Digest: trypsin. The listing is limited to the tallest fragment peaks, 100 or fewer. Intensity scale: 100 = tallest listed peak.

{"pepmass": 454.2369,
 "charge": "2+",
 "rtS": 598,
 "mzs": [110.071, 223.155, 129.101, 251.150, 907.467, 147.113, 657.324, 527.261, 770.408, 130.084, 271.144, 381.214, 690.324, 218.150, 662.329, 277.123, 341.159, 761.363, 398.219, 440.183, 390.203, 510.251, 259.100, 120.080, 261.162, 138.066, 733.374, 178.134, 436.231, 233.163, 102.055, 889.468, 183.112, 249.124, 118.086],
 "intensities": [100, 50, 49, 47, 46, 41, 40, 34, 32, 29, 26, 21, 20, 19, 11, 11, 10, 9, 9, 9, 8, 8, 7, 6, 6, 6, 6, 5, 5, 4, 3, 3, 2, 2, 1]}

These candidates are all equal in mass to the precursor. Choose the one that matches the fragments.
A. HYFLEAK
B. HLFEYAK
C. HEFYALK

Choice B (HLFEYAK).

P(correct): 99%
Peak labels: 110.071 is imm H, 223.155 is a2, 129.101 is y1-H2O, 251.150 is b2, 907.467 is prec, 147.113 is y1, 657.324 is y5, 527.261 is b4, 770.408 is y6, 130.084 is y1-NH3, 381.214 is y3, 690.324 is b5, 218.150 is y2, 662.329 is a5, 761.363 is b6, 398.219 is b3, 440.183 is int FEY, 390.203 is int LFE, 510.251 is y4, 120.080 is imm F, 261.162 is int LF, 233.163 is int LF-CO, 102.055 is imm E